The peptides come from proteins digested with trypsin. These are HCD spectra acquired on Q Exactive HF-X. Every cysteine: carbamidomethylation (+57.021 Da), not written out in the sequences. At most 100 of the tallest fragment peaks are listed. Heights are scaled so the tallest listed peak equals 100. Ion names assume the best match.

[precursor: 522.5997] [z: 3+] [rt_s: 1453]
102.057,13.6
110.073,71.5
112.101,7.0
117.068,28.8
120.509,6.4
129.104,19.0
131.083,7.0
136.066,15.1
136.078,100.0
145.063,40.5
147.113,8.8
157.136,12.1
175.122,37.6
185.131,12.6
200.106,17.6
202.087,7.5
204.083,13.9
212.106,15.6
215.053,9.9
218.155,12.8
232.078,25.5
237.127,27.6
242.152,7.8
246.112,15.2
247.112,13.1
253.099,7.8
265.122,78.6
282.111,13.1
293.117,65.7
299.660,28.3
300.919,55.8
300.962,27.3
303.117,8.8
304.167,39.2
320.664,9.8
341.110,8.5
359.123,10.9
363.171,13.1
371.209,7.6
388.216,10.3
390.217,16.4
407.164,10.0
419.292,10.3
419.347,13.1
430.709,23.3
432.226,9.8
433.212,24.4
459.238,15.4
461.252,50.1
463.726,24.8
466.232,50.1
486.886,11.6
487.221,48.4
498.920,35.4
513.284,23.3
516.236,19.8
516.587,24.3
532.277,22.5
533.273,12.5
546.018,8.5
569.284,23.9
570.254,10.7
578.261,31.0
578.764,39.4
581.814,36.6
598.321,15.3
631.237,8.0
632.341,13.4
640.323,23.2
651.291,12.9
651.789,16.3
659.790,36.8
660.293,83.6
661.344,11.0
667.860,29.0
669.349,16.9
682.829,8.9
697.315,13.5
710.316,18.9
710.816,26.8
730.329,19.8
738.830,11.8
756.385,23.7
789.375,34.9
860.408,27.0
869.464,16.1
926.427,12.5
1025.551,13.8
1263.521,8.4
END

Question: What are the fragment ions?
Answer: {"110.073": "H immonium", "175.122": "y1", "204.083": "a2", "232.078": "b2", "299.660": "y5(2+)", "303.117": "b3", "390.217": "y3", "461.252": "y4", "498.920": "y14(3+)", "513.284": "y10(2+)", "516.587": "precursor-H2O(3+)", "581.814": "y11(2+)", "598.321": "y5", "632.341": "y12(2+)", "667.860": "y13(2+)", "669.349": "y6", "697.315": "b7", "756.385": "y7", "869.464": "y8", "1025.551": "y10"}

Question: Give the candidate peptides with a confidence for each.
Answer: ACATHGVLSAHASQR 0.99